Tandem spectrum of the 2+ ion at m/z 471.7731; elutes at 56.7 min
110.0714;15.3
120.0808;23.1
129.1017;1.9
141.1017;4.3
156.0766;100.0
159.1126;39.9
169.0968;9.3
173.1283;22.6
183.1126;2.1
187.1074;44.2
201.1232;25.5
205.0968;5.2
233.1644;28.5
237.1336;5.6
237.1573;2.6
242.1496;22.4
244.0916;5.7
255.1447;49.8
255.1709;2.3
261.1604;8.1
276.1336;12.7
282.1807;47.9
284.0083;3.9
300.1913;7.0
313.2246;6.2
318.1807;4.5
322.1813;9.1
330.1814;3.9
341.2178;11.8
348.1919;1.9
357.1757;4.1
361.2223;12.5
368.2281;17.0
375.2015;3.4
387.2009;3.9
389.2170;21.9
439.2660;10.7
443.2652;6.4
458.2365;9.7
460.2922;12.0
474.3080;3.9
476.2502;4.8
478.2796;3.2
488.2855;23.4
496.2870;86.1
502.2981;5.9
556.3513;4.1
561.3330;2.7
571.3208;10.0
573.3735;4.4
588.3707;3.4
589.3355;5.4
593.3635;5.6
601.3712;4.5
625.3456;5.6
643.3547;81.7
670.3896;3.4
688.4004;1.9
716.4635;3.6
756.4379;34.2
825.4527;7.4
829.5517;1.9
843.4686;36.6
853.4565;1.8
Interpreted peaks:
156.08  y1 +H
255.14  y2 +V
368.23  y3 +L
439.27  y4 +A
496.29  y5 +G
643.35  y6 +F
322.18  y6++
756.44  y7 +L
843.47  y8 +S
187.11  b2 +VS
300.19  b3 +L
688.40  b7
237.13  y2-H2O
825.45  y8-H2O
169.10  b2-H2O
282.18  b3-H2O
670.39  b7-H2O
159.11  a2
173.13  int(SL-CO)
183.11  int(SL-H2O)
201.12  int(SL)
205.10  int(FG)
233.16  int(LF-CO)
242.15  int(GAL)
261.16  int(LF)
276.13  int(FGA)
318.18  int(LFG)
330.18  int(SLF-H2O)
341.22  int(GALV)
348.19  int(SLF)
389.22  int(LFGA)
110.07  imm H
120.08  imm F
Proposed peptides: {"VSLFGALVH": "confident, 99%"}
PTMs: none; Formula: C45H71N11O11; Monoisotopic mass: 941.5335 Da; Error: -1.9 ppm; Explained intensity: 82%; Species: Homo sapiens; Measured neutral mass: 941.532 Da; Residues the ladder does not order: none

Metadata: Sample: Homo sapiens. The fragments were produced by HCD.